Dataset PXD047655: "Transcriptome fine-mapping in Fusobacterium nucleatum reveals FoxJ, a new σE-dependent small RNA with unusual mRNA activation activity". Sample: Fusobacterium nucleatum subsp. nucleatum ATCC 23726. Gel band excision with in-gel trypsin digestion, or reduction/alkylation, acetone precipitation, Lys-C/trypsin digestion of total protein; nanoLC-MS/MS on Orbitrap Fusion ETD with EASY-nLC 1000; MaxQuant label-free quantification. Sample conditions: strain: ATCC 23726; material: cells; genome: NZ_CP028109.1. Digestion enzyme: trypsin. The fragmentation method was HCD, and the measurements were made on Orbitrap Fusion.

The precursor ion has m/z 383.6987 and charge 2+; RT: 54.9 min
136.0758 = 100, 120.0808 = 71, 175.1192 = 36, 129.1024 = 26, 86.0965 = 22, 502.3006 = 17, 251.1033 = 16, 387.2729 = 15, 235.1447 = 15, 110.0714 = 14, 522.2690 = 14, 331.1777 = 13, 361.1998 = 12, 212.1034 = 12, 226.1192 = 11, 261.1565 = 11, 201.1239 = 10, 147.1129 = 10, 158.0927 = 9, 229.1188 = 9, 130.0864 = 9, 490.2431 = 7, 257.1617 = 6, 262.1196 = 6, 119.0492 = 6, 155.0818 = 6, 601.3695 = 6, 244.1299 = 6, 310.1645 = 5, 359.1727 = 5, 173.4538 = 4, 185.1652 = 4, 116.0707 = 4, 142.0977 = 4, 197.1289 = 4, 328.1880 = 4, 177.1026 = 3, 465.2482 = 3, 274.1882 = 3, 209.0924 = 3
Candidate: FPGGFNK (confidence 0.99)
Mods: none | Chemical formula: C37H51N9O9 | Monoisotopic mass: 765.3810 Da | Precursor error: +2.4 ppm | From protein: Polyribonucleotide nucleotidyltransferase (pnp, Q8RIA1) | Observed mass: 765.383 Da | Order taken from the database: none
What each peak is:
* 120.0808 = imm F
* 129.1024 = y1-H2O
* 522.2690 = y5
* 331.1777 = a4
* 212.1034 = int(PGG)
* 261.1565 = y2
* 147.1129 = y1
* 130.0864 = y1-NH3
* 262.1196 = int(GGF)
* 244.1299 = y2-NH3
* 310.1645 = y6++
* 359.1727 = b4
* 465.2482 = y4